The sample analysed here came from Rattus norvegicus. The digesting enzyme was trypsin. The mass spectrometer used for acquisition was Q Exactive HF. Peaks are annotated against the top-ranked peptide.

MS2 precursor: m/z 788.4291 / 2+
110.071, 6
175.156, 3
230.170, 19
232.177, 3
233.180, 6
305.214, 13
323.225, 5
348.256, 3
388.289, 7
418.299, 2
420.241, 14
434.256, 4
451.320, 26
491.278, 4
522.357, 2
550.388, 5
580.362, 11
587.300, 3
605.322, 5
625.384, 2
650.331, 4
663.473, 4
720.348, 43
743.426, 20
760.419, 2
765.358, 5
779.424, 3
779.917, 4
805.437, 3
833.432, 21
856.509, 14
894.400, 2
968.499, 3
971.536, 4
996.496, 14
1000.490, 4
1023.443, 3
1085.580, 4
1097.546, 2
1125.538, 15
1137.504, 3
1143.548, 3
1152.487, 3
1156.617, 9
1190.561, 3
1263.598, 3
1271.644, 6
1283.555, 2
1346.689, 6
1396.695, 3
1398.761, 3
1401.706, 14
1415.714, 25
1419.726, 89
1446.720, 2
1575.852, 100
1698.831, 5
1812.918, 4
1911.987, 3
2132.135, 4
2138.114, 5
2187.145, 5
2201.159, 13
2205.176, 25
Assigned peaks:
ion	m/z
parent	1575.852
b4	720.348
y1	451.320
b5	833.432
y3	743.426
b7	1125.538
b6	996.496
y4	856.509
b1	420.241
intact tag	305.214
y2	580.362
y7	1156.617
b3	605.322
y5	971.536
y6	1085.580
parent-NH3++	779.917
b2	491.278
a5	805.437
parent-H2O++	779.424
a6	968.499
a7	1097.546
Peptide: [+304.2071]-DANDIYEK[+304.2071] (prob. 99%)
Mods: a TMTpro tag on the N-terminus and a TMTpro tag on K8
Monoisotopic mass: 1574.8437 Da
Error: -0.1 ppm
Matched intensity: 51%
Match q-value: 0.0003
Observed mass: 1574.844 Da
Residues whose order the peaks leave open: none